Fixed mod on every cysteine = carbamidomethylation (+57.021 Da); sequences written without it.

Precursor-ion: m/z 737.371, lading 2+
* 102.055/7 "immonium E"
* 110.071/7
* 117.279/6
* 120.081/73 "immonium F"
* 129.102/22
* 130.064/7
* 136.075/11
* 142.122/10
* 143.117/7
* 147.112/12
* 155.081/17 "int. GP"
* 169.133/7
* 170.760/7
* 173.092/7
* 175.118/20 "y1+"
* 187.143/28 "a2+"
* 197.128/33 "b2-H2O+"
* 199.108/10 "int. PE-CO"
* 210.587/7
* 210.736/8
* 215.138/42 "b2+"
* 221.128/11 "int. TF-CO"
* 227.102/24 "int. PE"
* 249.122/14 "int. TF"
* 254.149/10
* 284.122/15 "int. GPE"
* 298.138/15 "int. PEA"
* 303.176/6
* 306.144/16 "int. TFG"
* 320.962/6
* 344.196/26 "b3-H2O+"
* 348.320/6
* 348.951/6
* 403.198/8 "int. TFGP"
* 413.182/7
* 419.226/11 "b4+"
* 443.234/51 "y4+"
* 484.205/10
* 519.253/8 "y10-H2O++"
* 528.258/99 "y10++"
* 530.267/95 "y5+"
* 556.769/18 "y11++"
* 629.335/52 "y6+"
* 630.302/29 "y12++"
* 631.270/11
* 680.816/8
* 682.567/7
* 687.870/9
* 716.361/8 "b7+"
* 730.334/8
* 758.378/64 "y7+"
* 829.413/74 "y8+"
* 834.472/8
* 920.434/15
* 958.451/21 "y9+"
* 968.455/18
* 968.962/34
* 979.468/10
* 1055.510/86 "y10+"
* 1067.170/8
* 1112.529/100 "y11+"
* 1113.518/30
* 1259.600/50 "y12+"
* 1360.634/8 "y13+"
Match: ITFGPEAEVSPGNR, very high
PTMs: none
Theoretical neutral mass: 1472.7260 Da
Backbone bonds with an ion: 11 of 13
Species: Marchantia polymorpha

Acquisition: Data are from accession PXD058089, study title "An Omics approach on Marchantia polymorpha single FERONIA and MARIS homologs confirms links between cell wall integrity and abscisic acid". The material is from Marchantia polymorpha. Protein digestion was performed with trypsin. Spectra were recorded on Q Exactive Plus using HCD fragmentation.